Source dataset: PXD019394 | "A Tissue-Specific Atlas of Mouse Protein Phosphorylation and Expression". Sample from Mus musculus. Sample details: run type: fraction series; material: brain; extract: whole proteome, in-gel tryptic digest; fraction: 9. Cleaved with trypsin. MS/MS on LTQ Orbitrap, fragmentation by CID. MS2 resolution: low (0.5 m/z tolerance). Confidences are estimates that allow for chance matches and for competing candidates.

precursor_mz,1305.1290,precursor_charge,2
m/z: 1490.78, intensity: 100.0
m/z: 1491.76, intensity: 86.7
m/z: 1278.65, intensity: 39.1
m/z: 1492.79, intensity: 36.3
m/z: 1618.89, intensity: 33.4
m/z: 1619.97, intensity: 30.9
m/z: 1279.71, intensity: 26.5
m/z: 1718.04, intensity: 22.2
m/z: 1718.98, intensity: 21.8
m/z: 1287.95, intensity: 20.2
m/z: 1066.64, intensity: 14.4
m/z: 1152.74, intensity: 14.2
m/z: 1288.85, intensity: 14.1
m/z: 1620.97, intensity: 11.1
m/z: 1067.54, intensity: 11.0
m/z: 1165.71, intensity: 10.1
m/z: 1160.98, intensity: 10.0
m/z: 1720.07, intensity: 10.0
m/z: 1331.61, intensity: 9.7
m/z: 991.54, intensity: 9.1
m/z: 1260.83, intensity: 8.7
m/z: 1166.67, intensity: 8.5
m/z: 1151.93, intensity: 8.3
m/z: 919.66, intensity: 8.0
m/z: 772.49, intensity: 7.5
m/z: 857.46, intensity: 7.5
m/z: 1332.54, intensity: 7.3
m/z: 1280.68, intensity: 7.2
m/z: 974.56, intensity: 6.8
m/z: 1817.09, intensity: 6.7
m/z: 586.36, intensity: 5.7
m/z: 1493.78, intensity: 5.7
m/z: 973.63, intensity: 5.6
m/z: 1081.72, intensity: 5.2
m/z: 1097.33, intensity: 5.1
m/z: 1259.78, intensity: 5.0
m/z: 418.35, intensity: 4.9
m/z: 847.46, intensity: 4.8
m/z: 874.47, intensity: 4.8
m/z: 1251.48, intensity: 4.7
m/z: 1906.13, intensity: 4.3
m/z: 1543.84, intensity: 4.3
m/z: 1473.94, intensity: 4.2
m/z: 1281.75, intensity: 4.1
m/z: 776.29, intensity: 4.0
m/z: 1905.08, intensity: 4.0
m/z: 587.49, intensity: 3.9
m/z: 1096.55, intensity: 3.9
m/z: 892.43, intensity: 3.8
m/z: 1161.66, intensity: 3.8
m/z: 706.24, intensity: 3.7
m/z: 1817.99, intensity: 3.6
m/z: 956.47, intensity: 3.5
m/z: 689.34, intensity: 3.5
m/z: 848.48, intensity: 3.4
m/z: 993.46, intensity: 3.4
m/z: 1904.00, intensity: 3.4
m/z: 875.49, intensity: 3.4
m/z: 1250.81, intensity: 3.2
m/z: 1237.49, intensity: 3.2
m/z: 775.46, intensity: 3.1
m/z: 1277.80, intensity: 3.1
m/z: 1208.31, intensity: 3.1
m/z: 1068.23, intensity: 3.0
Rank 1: C[Carbamidomethyl]EQC[Carbamidomethyl]QSVVKPDIVFFGENLPSR (near certain, 99%)
Chemical formula: C113H177N31O36S2
Calculated mass: 2608.2414 Da
Matched intensity: 73%
Backbone bonds with an ion: 13 of 21
Peak annotations:
m/z: 1490.78, intensity: 100.0, label: y13
m/z: 1491.76, intensity: 86.7, label: y13 iso1
m/z: 1278.65, intensity: 39.1, label: y11
m/z: 1492.79, intensity: 36.3, label: n/a
m/z: 1618.89, intensity: 33.4, label: y14
m/z: 1619.97, intensity: 30.9, label: y14 iso1
m/z: 1279.71, intensity: 26.5, label: y11 iso1
m/z: 1718.04, intensity: 22.2, label: y15
m/z: 1718.98, intensity: 21.8, label: y15 iso1
m/z: 1287.95, intensity: 20.2, label: n/a
m/z: 1066.64, intensity: 14.4, label: y9
m/z: 1152.74, intensity: 14.2, label: n/a
m/z: 1288.85, intensity: 14.1, label: n/a
m/z: 1620.97, intensity: 11.1, label: n/a
m/z: 1067.54, intensity: 11.0, label: y9 iso1
m/z: 1165.71, intensity: 10.1, label: y10
m/z: 1160.98, intensity: 10.0, label: y20++
m/z: 1720.07, intensity: 10.0, label: n/a
m/z: 1331.61, intensity: 9.7, label: b11
m/z: 991.54, intensity: 9.1, label: b8
m/z: 1260.83, intensity: 8.7, label: y11-H2O
m/z: 1166.67, intensity: 8.5, label: y10 iso1
m/z: 1151.93, intensity: 8.3, label: y20-H2O++
m/z: 919.66, intensity: 8.0, label: y8
m/z: 772.49, intensity: 7.5, label: y7
m/z: 857.46, intensity: 7.5, label: n/a
m/z: 1332.54, intensity: 7.3, label: b11 iso1
m/z: 1280.68, intensity: 7.2, label: n/a
m/z: 974.56, intensity: 6.8, label: b8-NH3
m/z: 1817.09, intensity: 6.7, label: y16
m/z: 586.36, intensity: 5.7, label: y5
m/z: 1493.78, intensity: 5.7, label: n/a
m/z: 973.63, intensity: 5.6, label: b8-H2O
m/z: 1081.72, intensity: 5.2, label: n/a
m/z: 1097.33, intensity: 5.1, label: n/a
m/z: 1259.78, intensity: 5.0, label: n/a
m/z: 418.35, intensity: 4.9, label: b3
m/z: 847.46, intensity: 4.8, label: n/a
m/z: 874.47, intensity: 4.8, label: b7-H2O
m/z: 1251.48, intensity: 4.7, label: n/a
m/z: 1906.13, intensity: 4.3, label: n/a
m/z: 1543.84, intensity: 4.3, label: b13
m/z: 1473.94, intensity: 4.2, label: y13-NH3
m/z: 1281.75, intensity: 4.1, label: n/a
m/z: 776.29, intensity: 4.0, label: b6-NH3
m/z: 1905.08, intensity: 4.0, label: y17 iso1
m/z: 587.49, intensity: 3.9, label: n/a
m/z: 1096.55, intensity: 3.9, label: n/a
m/z: 892.43, intensity: 3.8, label: b7
m/z: 1161.66, intensity: 3.8, label: n/a
m/z: 706.24, intensity: 3.7, label: b5
m/z: 1817.99, intensity: 3.6, label: y16 iso1
m/z: 956.47, intensity: 3.5, label: n/a
m/z: 689.34, intensity: 3.5, label: b5-NH3
m/z: 848.48, intensity: 3.4, label: n/a
m/z: 993.46, intensity: 3.4, label: n/a
m/z: 1904.00, intensity: 3.4, label: y17
m/z: 875.49, intensity: 3.4, label: n/a
m/z: 1250.81, intensity: 3.2, label: n/a
m/z: 1237.49, intensity: 3.2, label: n/a
m/z: 775.46, intensity: 3.1, label: b6-H2O
m/z: 1277.80, intensity: 3.1, label: n/a
m/z: 1208.31, intensity: 3.1, label: n/a
m/z: 1068.23, intensity: 3.0, label: n/a